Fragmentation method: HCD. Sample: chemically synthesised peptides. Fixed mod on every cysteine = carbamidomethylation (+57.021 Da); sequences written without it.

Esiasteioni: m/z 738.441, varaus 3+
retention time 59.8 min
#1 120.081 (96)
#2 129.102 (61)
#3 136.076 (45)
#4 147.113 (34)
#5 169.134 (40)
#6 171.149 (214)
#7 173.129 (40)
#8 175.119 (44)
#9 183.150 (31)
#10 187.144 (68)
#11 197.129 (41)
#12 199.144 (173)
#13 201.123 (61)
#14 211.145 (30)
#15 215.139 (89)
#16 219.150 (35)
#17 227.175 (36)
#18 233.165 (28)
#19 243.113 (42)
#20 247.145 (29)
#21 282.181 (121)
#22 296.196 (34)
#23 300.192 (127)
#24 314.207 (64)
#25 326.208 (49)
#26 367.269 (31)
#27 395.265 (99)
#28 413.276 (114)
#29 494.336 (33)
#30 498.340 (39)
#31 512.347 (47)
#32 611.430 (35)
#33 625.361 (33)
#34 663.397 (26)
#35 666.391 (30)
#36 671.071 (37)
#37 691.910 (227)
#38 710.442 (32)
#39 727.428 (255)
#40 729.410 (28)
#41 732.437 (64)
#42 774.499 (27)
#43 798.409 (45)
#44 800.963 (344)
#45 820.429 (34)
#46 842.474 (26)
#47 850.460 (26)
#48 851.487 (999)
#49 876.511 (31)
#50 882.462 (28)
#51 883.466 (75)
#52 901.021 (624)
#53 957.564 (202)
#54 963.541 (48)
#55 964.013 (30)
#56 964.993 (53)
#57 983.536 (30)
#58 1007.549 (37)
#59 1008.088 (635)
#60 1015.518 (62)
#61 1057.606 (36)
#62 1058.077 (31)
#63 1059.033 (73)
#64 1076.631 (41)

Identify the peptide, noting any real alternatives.
VVTLVTFAGTLLERGPLVTAR (0.99)

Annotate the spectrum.
120.081 immonium F; 171.149 a2; 173.129 VT-CO internal; 175.119 y1; 183.150 PL-CO internal; 187.144 TL-CO internal; 197.129 TL-H2O internal; 199.144 b2; 201.123 VT internal; 211.145 PL internal; 215.139 TL internal; 227.175 LL internal; 282.181 b3-H2O; 296.196 VTL-H2O internal; 300.192 b3; 314.207 VTL internal; 395.265 b4-H2O; 413.276 b4; 494.336 b5-H2O; 512.347 b5; 663.397 y12^2; 691.910 y13^2; 727.428 y14^2; 732.437 p-H2O^3; 800.963 y15^2; 842.474 y16-H2O^2; 851.487 y16^2; 901.021 y17^2; 957.564 y18^2; 1008.088 y19^2

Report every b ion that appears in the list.
b2, b3, b4 and b5.

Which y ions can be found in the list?
y1, y12, y13, y14, y15, y16, y17, y18 and y19.

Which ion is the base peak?
The signal at m/z 851.487 corresponds to y16^2, namely the last 16 residues (TFAGTLLERGPLVTAR), charge 2+.